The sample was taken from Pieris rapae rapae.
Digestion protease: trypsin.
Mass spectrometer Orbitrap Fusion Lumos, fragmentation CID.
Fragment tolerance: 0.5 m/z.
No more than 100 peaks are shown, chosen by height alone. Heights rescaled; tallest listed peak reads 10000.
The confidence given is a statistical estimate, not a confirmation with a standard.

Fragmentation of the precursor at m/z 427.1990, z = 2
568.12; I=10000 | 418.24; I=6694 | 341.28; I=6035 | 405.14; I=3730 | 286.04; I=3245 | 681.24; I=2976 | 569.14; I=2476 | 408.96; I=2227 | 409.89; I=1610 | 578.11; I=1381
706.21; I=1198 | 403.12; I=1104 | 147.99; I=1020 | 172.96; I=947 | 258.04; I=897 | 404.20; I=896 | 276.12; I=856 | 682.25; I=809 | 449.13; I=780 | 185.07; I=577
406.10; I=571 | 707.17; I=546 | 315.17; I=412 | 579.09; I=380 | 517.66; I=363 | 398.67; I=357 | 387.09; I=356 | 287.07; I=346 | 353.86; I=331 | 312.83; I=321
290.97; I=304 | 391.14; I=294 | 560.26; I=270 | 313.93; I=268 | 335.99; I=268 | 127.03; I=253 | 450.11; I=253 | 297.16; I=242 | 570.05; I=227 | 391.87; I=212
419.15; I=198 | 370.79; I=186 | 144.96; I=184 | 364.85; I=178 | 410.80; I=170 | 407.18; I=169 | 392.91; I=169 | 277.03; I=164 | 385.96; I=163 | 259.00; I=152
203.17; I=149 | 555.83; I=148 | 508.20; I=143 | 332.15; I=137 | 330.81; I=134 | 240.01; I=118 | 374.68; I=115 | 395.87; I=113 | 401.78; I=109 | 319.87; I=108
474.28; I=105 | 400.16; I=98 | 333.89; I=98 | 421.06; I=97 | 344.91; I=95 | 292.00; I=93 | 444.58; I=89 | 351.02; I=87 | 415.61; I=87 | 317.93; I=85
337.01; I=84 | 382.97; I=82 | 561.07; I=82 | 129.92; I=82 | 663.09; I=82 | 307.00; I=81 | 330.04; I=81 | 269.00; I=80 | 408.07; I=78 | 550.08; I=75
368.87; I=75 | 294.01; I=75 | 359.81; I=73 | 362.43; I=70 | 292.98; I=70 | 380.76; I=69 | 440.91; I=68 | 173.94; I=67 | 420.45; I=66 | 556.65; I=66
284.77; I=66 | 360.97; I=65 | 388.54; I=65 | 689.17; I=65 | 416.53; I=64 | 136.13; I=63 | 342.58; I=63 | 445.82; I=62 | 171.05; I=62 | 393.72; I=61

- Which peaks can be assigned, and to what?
  568.12 -> y4, 418.24 -> parent-H2O++, 341.28 -> y5++, 405.14 -> y3, 286.04 -> b3, 681.24 -> y5, 569.14 -> y4 iso1, 578.11 -> b5, 706.21 -> b6, 147.99 -> y1, 172.96 -> b2, 258.04 -> a3 or y2-H2O, 276.12 -> y2, 682.25 -> y5 iso1, 449.13 -> b4, 406.10 -> y3 iso1, 707.17 -> b6 iso1, 579.09 -> b5 iso1, 398.67 -> y6++, 387.09 -> y3-H2O, 560.26 -> b5-H2O, 450.11 -> b4 iso1, 561.07 -> b5-H2O iso1

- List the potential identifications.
  GDIYEKE [99%]

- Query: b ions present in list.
  b2, b3, b4, b5 and b6.

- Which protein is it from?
  Uncharacterized protein (PIBRA_LOCUS7610, A0A9P0TI55, Pieris brassicae), residues 213 to 219 (shared; other genes: 1).

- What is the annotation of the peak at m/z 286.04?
  The ion at m/z 286.04 is b3, corresponding to the first 3 residues (GDI), charge 1+.

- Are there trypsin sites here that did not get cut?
  Missed sites: 1, after K6.